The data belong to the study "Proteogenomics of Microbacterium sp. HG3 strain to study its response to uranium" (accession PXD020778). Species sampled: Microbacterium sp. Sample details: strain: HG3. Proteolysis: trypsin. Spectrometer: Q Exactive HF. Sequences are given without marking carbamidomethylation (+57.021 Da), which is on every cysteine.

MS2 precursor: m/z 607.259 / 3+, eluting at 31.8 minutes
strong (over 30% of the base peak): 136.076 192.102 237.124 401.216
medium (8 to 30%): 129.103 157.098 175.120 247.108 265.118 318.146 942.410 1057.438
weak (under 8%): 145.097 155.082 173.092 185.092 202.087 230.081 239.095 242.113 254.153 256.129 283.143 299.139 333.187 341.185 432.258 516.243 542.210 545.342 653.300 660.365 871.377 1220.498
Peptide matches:
  YTATYYDASMHDPER 0.99
Modifications: none | Elemental formula: C79H110N20O28S | Bonds covered: 9 of 14 | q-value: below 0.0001 | Precursor neutral mass: 1818.755 Da
Ions assigned:
m/z 136.076: Y immonium
m/z 145.097: int(TA-CO)
m/z 155.082: int(TA-H2O)
m/z 173.092: int(TA)
m/z 175.120: y1
m/z 192.102: y3-H2O^2+
m/z 237.124: a2
m/z 247.108: b2-H2O
m/z 265.118: b2
m/z 318.146: b3-H2O
m/z 401.216: y3
m/z 516.243: y4
m/z 653.300: y5
m/z 871.377: y7
m/z 942.410: y8
m/z 1057.438: y9
m/z 1220.498: y10